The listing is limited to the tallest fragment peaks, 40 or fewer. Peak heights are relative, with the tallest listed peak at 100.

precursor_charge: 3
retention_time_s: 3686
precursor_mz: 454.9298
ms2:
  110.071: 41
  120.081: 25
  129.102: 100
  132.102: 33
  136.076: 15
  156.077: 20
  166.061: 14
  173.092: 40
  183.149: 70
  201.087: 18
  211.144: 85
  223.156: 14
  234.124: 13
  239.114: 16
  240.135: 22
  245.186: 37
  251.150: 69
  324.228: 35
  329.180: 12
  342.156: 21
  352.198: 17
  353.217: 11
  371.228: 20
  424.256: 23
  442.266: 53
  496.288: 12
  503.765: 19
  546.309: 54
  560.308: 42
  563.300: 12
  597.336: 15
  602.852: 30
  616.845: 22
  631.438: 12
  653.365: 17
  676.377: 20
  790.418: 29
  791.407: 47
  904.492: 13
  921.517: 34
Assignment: AEKLPNLTHLNL [99%]
Molecular formula: C61H103N17O18
Intensity explained: 33%
Backbone bonds with an ion: 7 of 11
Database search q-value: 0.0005
Observed mass: 1361.768 Da
Assigned peaks: 132.102 y1; 496.288 y4; 597.336 y5; 921.517 y8; 201.087 b2; 329.180 b3; 442.266 b4; 653.365 b6; 240.135 y4-NH3^2; 904.492 y8-NH3; 424.256 b4-H2O; 173.092 a2; 352.198 internal LTH; 353.217 internal EKL-H2O; 371.228 internal EKL; 676.377 internal PNLTHL; 110.071 immonium H

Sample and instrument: Species listed for the study: Escherichia coli and Homo sapiens. Conditions of this sample: strain: A549; material: cells. These are peptides measured without any protease digest. Which instrument and fragmentation? Orbitrap Exploris 480 and HCD.